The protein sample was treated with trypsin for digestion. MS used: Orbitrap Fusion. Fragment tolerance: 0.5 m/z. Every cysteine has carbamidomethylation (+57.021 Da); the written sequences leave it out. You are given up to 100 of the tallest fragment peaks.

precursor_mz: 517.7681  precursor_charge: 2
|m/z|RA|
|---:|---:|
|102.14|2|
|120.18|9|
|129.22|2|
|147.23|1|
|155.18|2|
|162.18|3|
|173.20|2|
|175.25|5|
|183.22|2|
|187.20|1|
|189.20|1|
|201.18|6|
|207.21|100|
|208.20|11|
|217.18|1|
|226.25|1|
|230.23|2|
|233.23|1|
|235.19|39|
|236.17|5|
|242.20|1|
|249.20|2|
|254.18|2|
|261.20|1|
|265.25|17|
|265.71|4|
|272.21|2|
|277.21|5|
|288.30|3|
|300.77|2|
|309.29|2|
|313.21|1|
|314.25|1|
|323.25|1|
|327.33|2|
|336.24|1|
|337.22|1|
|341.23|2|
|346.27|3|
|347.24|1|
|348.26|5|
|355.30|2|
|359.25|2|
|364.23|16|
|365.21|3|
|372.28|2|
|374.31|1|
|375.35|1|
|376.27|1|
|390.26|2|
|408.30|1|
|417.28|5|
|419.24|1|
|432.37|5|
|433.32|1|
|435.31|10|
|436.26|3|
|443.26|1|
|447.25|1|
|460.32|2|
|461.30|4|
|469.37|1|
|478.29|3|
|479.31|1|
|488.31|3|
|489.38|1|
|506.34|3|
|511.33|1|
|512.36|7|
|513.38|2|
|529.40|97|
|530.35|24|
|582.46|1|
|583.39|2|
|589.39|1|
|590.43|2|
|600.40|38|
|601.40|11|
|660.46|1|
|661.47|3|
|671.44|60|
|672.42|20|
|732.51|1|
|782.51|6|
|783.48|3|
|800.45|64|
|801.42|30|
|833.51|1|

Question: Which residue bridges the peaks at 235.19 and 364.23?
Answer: Spacing 129.04 -> glutamate (E), residue mass 129.04.

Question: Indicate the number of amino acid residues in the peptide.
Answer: Number of residues: 10.

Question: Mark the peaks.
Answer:
120.18  F immonium
175.25  y1
207.21  a2
235.19  b2
265.25  y5 2+
288.30  y2
300.77  y6 2+
346.27  b3-H2O
364.23  b3
365.21  b3 13C
417.28  b4-H2O
432.37  y4
433.32  y4 13C
435.31  b4
436.26  b4 13C
478.29  a5
488.31  b5-H2O
489.38  b5-H2O 13C
506.34  b5
512.36  y5-NH3
513.38  y5-NH3 13C
529.40  y5
530.35  y5 13C
600.40  y6
601.40  y6 13C
671.44  y7
672.42  y7 13C
782.51  y8-H2O
800.45  y8
801.42  y8 13C

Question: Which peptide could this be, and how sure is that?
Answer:
  SFEAAPGSIR [almost certain]

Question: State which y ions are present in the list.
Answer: y1, y2, y4, y5, y6, y7 and y8.